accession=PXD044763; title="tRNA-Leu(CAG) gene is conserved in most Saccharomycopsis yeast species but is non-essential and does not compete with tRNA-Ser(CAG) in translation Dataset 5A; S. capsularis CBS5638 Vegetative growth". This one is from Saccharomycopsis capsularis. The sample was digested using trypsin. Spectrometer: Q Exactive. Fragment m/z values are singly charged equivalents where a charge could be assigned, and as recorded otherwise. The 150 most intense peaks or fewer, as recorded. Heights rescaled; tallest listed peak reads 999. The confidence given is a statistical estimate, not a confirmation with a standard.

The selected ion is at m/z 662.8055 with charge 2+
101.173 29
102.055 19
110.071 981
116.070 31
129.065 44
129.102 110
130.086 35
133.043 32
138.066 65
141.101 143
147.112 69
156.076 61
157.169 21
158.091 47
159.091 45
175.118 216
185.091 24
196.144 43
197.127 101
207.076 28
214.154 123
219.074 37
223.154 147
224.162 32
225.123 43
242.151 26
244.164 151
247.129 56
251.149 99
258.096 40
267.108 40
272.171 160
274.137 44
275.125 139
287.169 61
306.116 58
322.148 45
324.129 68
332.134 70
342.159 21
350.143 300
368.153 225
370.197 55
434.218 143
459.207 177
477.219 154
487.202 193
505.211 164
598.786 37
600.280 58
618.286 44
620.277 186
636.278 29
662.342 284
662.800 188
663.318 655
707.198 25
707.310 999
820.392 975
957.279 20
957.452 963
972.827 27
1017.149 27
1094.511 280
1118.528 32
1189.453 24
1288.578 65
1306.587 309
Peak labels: y1 +R at 175.118; y3 +C[+57.0215]V at 434.218; y5 +GE at 620.277; y6 +S at 707.310; y7 +I at 820.392; y8 +H at 957.452; y9 +H at 1094.511; b3 +ETH at 368.153; b4 +H at 505.211; b5 +I at 618.286; y1-NH3 at 158.091; b3-H2O at 350.143; b4-H2O at 487.202; b5-H2O at 600.280; a1 at 102.055; a4 at 477.219; precursor++ at 662.800; int HI-CO at 223.154; int HH-CO at 247.129; int HI at 251.149; int HH at 275.125; Imm-H at 110.071; Imm-C(cam) at 133.043
Match: ETHHISGEC[+57.0215]VR (firm, 99%)
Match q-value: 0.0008
Protein: argininosuccinate lyase (DASC09_036550, A0AAV5QP39)
Neutral mass: 1323.596 Da
Residues the ladder does not order: E1-T2, G7-E8, C9-V10